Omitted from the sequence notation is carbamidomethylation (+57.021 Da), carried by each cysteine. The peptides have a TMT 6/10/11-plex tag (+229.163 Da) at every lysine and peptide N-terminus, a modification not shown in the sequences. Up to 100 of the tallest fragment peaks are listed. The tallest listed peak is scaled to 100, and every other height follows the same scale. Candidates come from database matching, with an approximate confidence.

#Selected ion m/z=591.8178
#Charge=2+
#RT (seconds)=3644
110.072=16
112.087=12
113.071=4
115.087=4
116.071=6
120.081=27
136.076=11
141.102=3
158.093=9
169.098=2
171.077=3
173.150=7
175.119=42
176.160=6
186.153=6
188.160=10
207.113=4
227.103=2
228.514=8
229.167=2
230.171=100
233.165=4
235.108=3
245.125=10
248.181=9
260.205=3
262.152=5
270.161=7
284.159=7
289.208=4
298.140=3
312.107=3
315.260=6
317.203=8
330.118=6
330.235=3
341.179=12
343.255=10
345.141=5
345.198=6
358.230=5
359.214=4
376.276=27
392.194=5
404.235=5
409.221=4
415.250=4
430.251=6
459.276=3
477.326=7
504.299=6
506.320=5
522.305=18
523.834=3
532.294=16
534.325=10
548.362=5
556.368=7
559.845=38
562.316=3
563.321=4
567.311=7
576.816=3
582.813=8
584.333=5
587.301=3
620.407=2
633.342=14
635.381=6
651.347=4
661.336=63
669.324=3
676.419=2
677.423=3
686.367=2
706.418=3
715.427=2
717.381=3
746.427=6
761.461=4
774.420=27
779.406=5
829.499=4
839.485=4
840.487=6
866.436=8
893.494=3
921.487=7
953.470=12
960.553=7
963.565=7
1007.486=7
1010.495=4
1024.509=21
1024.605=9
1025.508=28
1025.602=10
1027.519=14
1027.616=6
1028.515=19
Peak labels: 175.119 -> y1 | 262.152 -> y2 | 409.221 -> y3 | 522.305 -> y4 | 651.347 -> y5 | 779.406 -> y6 | 866.436 -> y7 | 317.203 -> b1 | 404.235 -> b2 | 532.294 -> b3 | 661.336 -> b4 | 774.420 -> b5 | 921.487 -> b6 | 158.093 -> y1-NH3 | 245.125 -> y2-NH3 | 392.194 -> y3-NH3 | 633.342 -> y5-H2O | 289.208 -> a1 | 504.299 -> a3 | 746.427 -> a5 | 893.494 -> a6 | 582.813 -> parent-H2O++ | 345.141 -> int(SQE) | 112.087 -> immonium R-NH3 | 120.081 -> immonium F | 230.171 -> tag ion
Best hit: SSQELFSR
Reliability: very strong
Theoretical neutral mass: 1181.6243 Da
Mass error: -2.8 ppm
Bonds covered: 7 of 7
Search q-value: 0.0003
Species: Saccharomyces cerevisiae
Residues the ladder does not order: none

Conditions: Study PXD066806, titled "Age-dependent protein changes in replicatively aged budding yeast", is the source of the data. The sample comes from Saccharomyces cerevisiae. Sample conditions: strain: BY4743 (diploid); material: isolated nuclei. Digestion: trypsin. Measurements were performed with Q Exactive as the instrument.